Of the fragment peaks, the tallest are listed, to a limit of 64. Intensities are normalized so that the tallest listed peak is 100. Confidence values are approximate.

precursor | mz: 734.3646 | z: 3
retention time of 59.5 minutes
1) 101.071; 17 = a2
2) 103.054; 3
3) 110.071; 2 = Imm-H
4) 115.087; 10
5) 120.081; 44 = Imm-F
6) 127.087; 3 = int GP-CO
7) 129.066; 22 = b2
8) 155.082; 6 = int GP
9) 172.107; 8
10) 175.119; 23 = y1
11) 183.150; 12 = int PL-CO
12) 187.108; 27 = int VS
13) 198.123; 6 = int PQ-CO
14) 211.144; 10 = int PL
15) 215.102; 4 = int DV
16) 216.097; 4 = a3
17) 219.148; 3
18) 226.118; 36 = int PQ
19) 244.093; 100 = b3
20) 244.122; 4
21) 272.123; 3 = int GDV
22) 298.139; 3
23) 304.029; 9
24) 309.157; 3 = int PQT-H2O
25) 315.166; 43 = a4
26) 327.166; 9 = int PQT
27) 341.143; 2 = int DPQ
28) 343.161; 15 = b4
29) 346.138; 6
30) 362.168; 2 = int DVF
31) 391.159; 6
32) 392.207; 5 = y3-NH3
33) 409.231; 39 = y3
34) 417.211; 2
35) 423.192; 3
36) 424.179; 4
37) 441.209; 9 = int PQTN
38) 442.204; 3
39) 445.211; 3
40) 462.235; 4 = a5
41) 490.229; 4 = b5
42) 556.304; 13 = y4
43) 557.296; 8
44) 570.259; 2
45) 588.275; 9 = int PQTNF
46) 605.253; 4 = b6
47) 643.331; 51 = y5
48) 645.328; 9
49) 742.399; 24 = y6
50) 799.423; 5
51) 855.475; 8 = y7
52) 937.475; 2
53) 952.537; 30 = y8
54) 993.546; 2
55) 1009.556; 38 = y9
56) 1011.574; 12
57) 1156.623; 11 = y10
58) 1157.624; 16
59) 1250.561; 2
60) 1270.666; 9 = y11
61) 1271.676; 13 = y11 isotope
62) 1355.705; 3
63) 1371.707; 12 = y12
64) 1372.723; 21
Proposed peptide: AGDVFDPQTNFGPLVSFPHR
Chance of being right: 99%
Elemental formula: C101H145N27O29; Precursor error: +0.8 ppm; Stretches of unproven order: A1-G2, P7-Q8, P18-H19

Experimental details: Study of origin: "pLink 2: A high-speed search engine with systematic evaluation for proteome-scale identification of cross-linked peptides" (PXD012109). The sample analysed here came from Escherichia coli. The sample: material: periplasmic proteins; medium: M9 medium; mixed: unlabeled and 15N-labeled cells; fraction: 7. The protease here was trypsin. Which instrument and fragmentation? Q Exactive and HCD.